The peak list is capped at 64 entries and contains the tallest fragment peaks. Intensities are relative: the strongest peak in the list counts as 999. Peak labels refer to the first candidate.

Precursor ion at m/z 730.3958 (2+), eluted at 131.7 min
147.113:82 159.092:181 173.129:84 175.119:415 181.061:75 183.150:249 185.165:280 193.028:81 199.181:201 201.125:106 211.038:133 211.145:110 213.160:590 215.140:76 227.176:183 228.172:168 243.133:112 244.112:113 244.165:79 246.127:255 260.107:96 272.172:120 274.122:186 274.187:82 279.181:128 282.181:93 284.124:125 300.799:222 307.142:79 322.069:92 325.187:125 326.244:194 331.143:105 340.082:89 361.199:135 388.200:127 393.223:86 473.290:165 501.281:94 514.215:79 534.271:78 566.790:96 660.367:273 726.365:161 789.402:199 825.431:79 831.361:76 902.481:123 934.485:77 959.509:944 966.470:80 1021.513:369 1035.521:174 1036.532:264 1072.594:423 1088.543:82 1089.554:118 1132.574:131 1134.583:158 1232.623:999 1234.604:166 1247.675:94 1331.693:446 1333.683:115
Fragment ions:
* 159.092 = Imm-W
* 175.119 = y1
* 211.145 = b2-NH3
* 228.172 = b2
* 331.143 = internal-C(cam)IG
* 361.199 = y2
* 388.200 = b3
* 473.290 = a4
* 501.281 = b4
* 660.367 = y4
* 789.402 = y5
* 902.481 = y6
* 959.509 = y7
* 1072.594 = y8
* 1232.623 = y9
* 1331.693 = y10
Leading candidate: KVC(cam)IGLEWLWR
How sure: secure, 99%
Other candidates: none in contention
Calculated monoisotopic mass: 1458.7806 Da
Matched intensity: 42%
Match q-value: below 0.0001
Neutral mass: 1458.777 Da
Order not fixed by the main ion series: W8-L9

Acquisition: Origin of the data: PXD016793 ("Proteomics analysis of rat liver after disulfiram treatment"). The origin of the sample is Rattus norvegicus. Proteolysis was carried out with trypsin. For these measurements the instrument was Q Exactive and fragmentation was done by HCD.